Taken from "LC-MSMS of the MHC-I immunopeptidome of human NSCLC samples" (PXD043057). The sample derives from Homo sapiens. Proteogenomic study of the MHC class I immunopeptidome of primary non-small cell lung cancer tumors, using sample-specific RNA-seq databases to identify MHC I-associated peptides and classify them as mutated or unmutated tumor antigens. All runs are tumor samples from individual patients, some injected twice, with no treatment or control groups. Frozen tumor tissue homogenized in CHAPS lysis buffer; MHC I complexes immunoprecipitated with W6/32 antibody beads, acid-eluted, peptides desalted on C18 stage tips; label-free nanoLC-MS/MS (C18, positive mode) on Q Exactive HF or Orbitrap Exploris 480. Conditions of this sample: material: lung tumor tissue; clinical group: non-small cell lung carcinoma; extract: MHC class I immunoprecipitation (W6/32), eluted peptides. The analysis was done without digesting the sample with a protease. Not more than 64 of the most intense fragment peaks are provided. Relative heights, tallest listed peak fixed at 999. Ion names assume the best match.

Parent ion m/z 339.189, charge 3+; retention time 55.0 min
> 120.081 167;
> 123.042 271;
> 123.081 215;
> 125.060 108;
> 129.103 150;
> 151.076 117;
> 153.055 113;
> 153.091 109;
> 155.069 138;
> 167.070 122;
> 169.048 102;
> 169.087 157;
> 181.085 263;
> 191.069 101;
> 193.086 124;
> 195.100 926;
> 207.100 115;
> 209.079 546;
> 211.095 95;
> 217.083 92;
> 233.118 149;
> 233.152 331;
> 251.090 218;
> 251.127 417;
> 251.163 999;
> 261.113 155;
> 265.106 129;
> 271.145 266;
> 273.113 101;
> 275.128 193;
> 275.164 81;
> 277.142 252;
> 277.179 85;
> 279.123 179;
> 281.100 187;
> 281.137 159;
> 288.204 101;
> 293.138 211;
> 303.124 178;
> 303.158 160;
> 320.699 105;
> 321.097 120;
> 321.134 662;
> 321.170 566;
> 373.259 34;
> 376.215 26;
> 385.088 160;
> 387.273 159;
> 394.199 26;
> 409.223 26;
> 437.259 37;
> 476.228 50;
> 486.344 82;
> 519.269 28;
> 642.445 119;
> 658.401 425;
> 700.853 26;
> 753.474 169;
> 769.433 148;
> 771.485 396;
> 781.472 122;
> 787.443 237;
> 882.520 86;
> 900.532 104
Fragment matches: 217.083 [a2], 288.204 [y2], 387.273 [y3], 486.344 [y4], 642.445 [y5], 753.474 [y6-H2O], 771.485 [y6], 882.520 [y7-H2O], 900.532 [y7]
Match: DEERVVRL
P(correct): 0.90
Mods: none; Chemical formula: C42H74N14O15; Theoretical neutral mass: 1014.5458 Da; Share of listed intensity explained: 10%; Bond coverage: 6 of 7; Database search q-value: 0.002; Protein match: Extended synaptotagmin-2 (ESYT2, A0FGR8); Precursor neutral mass: 1014.545 Da; Stretches of unproven order: R7-L8